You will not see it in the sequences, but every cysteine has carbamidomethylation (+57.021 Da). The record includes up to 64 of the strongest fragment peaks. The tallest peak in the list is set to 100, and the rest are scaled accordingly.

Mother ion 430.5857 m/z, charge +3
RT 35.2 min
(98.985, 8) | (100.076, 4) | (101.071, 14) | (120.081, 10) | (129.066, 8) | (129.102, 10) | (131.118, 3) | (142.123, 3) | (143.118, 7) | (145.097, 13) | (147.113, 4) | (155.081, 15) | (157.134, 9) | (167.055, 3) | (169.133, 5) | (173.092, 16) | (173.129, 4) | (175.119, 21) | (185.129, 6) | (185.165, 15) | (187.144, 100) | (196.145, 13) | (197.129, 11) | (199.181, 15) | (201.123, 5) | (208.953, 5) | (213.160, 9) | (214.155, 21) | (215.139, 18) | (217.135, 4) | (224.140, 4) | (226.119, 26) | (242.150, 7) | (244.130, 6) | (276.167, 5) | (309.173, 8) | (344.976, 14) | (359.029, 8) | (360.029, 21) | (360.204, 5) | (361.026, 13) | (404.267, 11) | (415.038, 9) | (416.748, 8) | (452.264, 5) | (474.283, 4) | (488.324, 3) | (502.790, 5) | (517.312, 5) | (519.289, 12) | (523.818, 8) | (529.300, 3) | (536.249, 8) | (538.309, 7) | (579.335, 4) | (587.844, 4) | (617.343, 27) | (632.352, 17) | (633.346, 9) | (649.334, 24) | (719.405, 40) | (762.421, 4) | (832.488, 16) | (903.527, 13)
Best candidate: TLATALSLDTKR - 99%
Monoisotopic mass: 1288.7351 Da
Precursor mass error: +0.2 ppm
Protein match: Regulatory protein (FRAAL1298, Q0RR63)
Protein's organism: Frankia alni
Peak assignments:
(98.985, 8) ? | (100.076, 4) ? | (101.071, 14) ? | (120.081, 10) ? | (129.066, 8) ? | (129.102, 10) ? | (131.118, 3) ? | (142.123, 3) ? | (143.118, 7) ? | (145.097, 13) ? | (147.113, 4) ? | (155.081, 15) ? | (157.134, 9) ? | (167.055, 3) ? | (169.133, 5) ? | (173.092, 16) ? | (173.129, 4) ? | (175.119, 21) y1 | (185.129, 6) ? | (185.165, 15) ? | (187.144, 100) a2 | (196.145, 13) ? | (197.129, 11) b2-H2O | (199.181, 15) ? | (201.123, 5) ? | (208.953, 5) ? | (213.160, 9) ? | (214.155, 21) ? | (215.139, 18) b2 | (217.135, 4) ? | (224.140, 4) ? | (226.119, 26) ATA-H2O internal | (242.150, 7) ? | (244.130, 6) ATA internal | (276.167, 5) ? | (309.173, 8) ? | (344.976, 14) ? | (359.029, 8) ? | (360.029, 21) ? | (360.204, 5) y6++ | (361.026, 13) ? | (404.267, 11) ? | (415.038, 9) ? | (416.748, 8) y7++ | (452.264, 5) y8++ | (474.283, 4) ? | (488.324, 3) ? | (502.790, 5) y9++ | (517.312, 5) ? | (519.289, 12) y4 | (523.818, 8) ? | (529.300, 3) y10-H2O++ | (536.249, 8) ? | (538.309, 7) y10++ | (579.335, 4) ? | (587.844, 4) ? | (617.343, 27) ? | (632.352, 17) ? | (633.346, 9) ? | (649.334, 24) ? | (719.405, 40) y6 | (762.421, 4) ? | (832.488, 16) y7 | (903.527, 13) y8

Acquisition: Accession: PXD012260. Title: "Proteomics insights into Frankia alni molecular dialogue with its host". The biological material was derived from Frankia alni ACN14a. Sample conditions: strain: ACN14a. For digestion, trypsin was used. Instrument of acquisition: Q Exactive.